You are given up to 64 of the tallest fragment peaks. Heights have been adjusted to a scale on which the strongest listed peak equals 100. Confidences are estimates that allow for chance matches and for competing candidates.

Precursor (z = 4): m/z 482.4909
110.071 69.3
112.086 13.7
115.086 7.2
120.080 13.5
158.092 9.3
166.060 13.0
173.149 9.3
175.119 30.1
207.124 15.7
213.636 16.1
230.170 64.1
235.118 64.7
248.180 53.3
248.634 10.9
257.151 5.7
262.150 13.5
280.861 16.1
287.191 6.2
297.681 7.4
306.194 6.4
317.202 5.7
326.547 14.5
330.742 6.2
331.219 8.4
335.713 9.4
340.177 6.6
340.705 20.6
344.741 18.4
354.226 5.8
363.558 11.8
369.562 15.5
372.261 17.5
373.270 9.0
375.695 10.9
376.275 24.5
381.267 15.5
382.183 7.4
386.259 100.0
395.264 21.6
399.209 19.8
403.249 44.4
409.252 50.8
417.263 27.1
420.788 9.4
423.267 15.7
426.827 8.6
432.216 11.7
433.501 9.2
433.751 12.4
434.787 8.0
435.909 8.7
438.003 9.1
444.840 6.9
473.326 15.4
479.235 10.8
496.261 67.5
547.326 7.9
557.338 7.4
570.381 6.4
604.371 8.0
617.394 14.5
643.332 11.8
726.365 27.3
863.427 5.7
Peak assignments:
| m/z | ion |
|---|---|
| 175.12 | y1 |
| 262.15 | y2 |
| 399.21 | y3 |
| 496.26 | y4 |
| 248.63 | y4²⁺ |
| 643.33 | y5 |
| 331.22 | b1 |
| 344.74 | b2²⁺ |
| 158.09 | y1-NH3 |
| 382.18 | y3-NH3 |
| 479.24 | y4-NH3 |
| 726.37 | y6-H3PO4 |
| 863.43 | y7-H3PO4 |
| 432.22 | y7-H3PO4²⁺ |
| 386.26 | b3-H3PO4²⁺ |
| 434.79 | b4-H3PO4²⁺ |
| 110.07 | H immonium |
| 112.09 | R-NH3 immonium |
| 120.08 | F immonium |
| 230.17 | intact tag |
Best match: [+229.1629]-TK[+229.1629]T[+79.9663]PHT[+79.9663]FPHSR, very strong
Mods: a TMT 6/10/11-plex tag on the N-terminus, a TMT 6/10/11-plex tag on K2, phosphorylation on T3 and phosphorylation on T6
Molecular formula: C74[13C]8H131N21[15N]2O26P2
Theoretical neutral mass: 1925.9320 Da
Precursor error: +1.3 ppm
Matched intensity: 43%
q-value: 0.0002
Protein match: Pericentriolar material 1 protein (PCM1, Q15154)
Position in protein: 77-87
Order not fixed by the main ion series: T3-T6

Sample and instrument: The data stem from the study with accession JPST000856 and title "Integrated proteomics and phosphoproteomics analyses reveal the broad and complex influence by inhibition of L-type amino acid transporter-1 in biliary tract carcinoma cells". Sample from Homo sapiens. Conditions of this sample: strain: HuCCT1; material: biliary tract cancer cells; extract: IMAC phosphopeptide enrichment. Digestion enzyme: trypsin. The instrument in this experiment was Q Exactive.